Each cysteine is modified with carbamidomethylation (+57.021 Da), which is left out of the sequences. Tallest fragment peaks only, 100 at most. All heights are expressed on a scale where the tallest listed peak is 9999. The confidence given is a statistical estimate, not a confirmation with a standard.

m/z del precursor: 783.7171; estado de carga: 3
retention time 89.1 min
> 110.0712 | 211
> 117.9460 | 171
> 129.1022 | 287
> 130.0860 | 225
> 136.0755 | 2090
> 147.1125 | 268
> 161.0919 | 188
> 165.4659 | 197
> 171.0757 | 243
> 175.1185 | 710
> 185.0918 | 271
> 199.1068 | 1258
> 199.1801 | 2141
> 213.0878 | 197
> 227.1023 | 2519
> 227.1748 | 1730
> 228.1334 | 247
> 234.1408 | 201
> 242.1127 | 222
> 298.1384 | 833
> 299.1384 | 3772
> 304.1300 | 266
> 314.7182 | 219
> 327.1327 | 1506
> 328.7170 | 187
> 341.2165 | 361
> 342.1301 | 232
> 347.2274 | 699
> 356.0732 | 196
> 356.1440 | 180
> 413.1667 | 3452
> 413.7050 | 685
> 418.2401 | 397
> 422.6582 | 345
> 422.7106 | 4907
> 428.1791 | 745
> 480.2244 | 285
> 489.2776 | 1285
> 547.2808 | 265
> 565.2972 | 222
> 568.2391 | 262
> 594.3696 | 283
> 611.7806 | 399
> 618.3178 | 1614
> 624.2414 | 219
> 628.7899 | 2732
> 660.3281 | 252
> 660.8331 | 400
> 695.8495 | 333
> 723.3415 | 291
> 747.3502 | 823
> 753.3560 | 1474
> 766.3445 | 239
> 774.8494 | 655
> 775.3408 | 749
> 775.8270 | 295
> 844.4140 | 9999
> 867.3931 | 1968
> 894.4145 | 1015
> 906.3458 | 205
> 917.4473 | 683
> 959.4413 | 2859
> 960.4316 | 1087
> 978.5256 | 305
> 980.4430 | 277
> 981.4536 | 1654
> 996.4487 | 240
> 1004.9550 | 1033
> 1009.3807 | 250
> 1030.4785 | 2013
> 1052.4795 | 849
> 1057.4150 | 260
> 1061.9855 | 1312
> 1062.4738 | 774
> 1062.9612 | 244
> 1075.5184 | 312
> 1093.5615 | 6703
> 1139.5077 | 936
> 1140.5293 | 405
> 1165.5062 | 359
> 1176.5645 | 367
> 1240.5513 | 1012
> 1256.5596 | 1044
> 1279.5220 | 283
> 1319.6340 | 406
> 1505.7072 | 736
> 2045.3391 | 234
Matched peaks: 175.1185 y1 | 185.0918 int(PS) | 199.1068 int(PE-CO) | 199.1801 a2 | 213.0878 int(DP) | 227.1023 int(PE) | 227.1748 b2 | 228.1334 int(LN) | 298.1384 int(PEA) | 341.2165 b3 | 342.1301 int(DPE) | 356.1440 int(PEE) | 413.1667 int(EADP) | 413.7050 y8-H2O²⁺ | 418.2401 y4 | 422.7106 y8²⁺ | 480.2244 y9²⁺ | 489.2776 y5 | 547.2808 b10²⁺ | 594.3696 b5 | 618.3178 y6 | 628.7899 y12²⁺ | 660.3281 b12²⁺ | 660.8331 b12²⁺+i | 695.8495 b13²⁺ | 747.3502 y7 | 753.3560 b14²⁺ | 844.4140 y8 | 959.4413 y9 | 978.5256 b9 | 996.4487 y19-NH3²⁺ | 1004.9550 y19²⁺ | 1030.4785 y10 | 1052.4795 b20²⁺ | 1061.9855 y20²⁺ | 1093.5615 b10 | 1256.5596 y12 | 1505.7072 b14
Matches:
- LLNPRPSEADPEADPEEATAAR	almost certain, 99%
Error: +2.1 ppm
Share of listed intensity explained: 67%
Organism: Homo sapiens

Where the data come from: Taxon: Homo sapiens. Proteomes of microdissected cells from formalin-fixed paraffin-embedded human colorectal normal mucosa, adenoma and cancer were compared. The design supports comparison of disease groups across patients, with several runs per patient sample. Experimental condition: material: colorectal tissue, microdissected cells (FFPE); clinical group: adenoma. Dissociation method: HCD.